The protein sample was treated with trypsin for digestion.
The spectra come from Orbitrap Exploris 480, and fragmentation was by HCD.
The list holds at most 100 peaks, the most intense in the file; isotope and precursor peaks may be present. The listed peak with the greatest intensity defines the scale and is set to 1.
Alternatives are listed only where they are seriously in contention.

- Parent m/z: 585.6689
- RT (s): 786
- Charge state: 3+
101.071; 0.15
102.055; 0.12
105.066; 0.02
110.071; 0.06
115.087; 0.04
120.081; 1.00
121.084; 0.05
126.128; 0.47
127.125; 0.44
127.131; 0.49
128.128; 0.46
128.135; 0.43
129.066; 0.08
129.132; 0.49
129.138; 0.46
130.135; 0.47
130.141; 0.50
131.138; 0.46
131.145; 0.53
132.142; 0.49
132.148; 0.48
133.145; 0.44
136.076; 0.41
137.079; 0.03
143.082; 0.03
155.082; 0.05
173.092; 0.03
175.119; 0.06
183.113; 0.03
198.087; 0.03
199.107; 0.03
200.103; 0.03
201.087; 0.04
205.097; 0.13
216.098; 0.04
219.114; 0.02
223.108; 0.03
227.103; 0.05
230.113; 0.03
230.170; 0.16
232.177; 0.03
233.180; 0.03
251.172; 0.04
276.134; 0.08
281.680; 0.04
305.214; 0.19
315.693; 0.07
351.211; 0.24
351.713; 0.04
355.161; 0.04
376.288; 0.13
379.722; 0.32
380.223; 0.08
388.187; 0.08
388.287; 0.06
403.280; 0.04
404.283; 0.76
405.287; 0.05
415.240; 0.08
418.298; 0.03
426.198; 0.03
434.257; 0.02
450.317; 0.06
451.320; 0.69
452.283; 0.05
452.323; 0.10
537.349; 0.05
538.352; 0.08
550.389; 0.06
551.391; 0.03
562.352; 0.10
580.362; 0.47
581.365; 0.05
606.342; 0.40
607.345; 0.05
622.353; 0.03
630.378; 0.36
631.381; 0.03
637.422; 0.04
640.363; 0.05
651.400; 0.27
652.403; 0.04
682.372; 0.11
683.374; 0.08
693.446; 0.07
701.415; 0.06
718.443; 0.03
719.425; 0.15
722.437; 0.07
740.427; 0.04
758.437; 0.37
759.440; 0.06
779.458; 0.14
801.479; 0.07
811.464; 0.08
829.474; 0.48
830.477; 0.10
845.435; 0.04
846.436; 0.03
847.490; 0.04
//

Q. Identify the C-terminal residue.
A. Lysine (K)

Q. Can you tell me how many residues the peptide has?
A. 12 residues long.

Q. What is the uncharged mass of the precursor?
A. 1753.985 Da [(m/z − 1.00728) × 3].

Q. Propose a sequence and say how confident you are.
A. [TMTpro]-VPEAGAFGAAEK[TMTpro]
Est. probability: 0.99

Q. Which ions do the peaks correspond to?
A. 101.071: internal-AG-CO, 102.055: imm. E, 115.087: internal-AA-CO, 120.081: imm. F, 121.084: imm. F M+1, 126.128: tag reporter, 127.125: tag reporter, 127.131: tag reporter, 128.128: tag reporter, 128.135: tag reporter, 129.066: internal-AG, 129.132: tag reporter, 129.138: tag reporter, 130.135: tag reporter, 130.141: tag reporter, 131.138: tag reporter, 131.145: tag reporter, 132.142: tag reporter, 132.148: tag reporter, 133.145: tag reporter, 143.082: internal-AA, 173.092: internal-EA-CO, 199.107: internal-PE-CO, 200.103: internal-AGA, 201.087: internal-EA, 205.097: internal-FG, 219.114: internal-AF, 227.103: internal-PE, 276.134: internal-GAF, 281.680: y2-H2O^2+, 305.214: intact tag, 355.161: internal-PEAG, 376.288: a1, 404.283: b1, 405.287: b1 M+1, 426.198: internal-PEAGA, 451.320: y1, 452.323: y1 M+1, 562.352: y2-H2O, 580.362: y2, 581.365: y2 M+1, 630.378: b3, 631.381: b3 M+1, 651.400: y3, 652.403: y3 M+1, 701.415: b4, 722.437: y4, 740.427: b5-H2O, 758.437: b5, 759.440: b5 M+1, 779.458: y5, 801.479: a6, 811.464: b6-H2O, 829.474: b6, 830.477: b6 M+1

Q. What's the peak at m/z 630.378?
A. The peak at m/z 630.378 comes from b3, that is, the first 3 residues (VPE), charge 1+.